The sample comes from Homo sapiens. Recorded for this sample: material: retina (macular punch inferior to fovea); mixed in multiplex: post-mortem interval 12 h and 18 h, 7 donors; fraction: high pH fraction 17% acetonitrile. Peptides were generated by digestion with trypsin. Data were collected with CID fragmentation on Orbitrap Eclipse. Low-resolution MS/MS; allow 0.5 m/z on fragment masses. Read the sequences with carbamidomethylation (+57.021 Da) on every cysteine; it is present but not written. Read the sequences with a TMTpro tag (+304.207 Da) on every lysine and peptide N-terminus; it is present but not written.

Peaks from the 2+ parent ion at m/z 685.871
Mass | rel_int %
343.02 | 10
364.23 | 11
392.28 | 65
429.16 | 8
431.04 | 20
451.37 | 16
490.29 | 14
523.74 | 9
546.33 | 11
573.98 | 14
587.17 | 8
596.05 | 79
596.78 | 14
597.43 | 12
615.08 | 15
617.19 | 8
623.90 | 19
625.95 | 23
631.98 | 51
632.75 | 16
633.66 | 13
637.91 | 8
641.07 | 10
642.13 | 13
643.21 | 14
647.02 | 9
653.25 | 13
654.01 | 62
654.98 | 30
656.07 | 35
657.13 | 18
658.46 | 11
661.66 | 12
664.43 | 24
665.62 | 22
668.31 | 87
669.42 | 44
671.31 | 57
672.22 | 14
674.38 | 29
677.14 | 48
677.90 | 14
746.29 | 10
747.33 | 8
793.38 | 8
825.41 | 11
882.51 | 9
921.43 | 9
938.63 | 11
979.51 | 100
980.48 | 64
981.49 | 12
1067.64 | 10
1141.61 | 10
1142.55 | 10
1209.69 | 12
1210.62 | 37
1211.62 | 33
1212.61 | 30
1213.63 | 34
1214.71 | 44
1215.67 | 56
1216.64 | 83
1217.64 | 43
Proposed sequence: SPGPGPSQSPR
Estimated confidence: 98%
PTMs: only the fixed ones; Elemental formula: C52[13C]7H96N16[15N]2O19; Bond coverage: 5 of 10; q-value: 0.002; Measured neutral mass: 1369.727 Da; Order not fixed by the main ion series: P6-R11
Annotated peaks:
979.51 y10
392.28 b1
980.48 y10 M+1
671.31 y6
677.14 parent-H2O++
643.21 b4
672.22 y6 M+1
490.29 y10++
825.41 y8
364.23 a1
546.33 b3
882.51 y9